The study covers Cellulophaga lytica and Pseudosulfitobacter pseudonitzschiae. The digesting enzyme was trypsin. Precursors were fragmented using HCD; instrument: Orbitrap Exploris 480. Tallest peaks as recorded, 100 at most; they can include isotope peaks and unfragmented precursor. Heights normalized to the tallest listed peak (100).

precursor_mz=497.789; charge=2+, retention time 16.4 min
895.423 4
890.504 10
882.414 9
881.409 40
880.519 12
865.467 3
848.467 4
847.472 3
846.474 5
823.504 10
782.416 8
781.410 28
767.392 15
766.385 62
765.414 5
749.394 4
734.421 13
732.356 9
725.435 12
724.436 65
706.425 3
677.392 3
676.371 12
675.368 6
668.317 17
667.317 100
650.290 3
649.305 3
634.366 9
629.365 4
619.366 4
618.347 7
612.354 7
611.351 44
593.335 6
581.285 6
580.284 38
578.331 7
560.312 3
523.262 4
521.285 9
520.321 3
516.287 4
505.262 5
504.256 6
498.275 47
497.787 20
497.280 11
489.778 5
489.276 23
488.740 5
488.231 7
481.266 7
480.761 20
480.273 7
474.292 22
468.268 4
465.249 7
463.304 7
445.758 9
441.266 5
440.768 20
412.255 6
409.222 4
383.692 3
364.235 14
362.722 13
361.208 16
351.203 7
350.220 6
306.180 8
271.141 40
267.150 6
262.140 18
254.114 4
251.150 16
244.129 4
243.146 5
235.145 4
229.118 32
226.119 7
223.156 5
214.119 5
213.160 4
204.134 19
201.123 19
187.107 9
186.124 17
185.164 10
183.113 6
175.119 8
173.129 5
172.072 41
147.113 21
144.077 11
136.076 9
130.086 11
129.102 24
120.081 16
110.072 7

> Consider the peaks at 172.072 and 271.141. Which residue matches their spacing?
The spacing of 99.069 matches valine (V), whose residue mass is 99.068.

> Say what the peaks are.
147.113: y1
262.140: y2
361.208: y3
474.292: y4
611.351: y5
306.180: y5^2+
724.436: y6
362.722: y6^2+
823.504: y7
412.255: y7^2+
880.519: y8
440.768: y8^2+
172.072: b2
271.141: b3
521.285: b5
634.366: b6
848.467: b8
129.102: y1-18
130.086: y1-17
244.129: y2-18
593.335: y5-18
706.425: y6-18
254.114: b3-17
504.256: b5-17
144.077: a2
243.146: a3
489.276: parent-17^2+
497.787: parent^2+
350.220: VIH internal
364.235: IHI internal
463.304: VIHI internal
465.249: HIVD internal
110.072: Imm-H
441.266: y8^2+ iso1
489.778: parent-17^2+ iso1
612.354: y5 iso1
725.435: y6 iso1

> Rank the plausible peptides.
1) NGVIHIVDK	confident

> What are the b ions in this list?
b2, b3, b5, b6 and b8.

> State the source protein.
Beta-Ig-H3/fasciclin (Celly_0457, F0R9H0, Cellulophaga lytica), residues 483 to 491.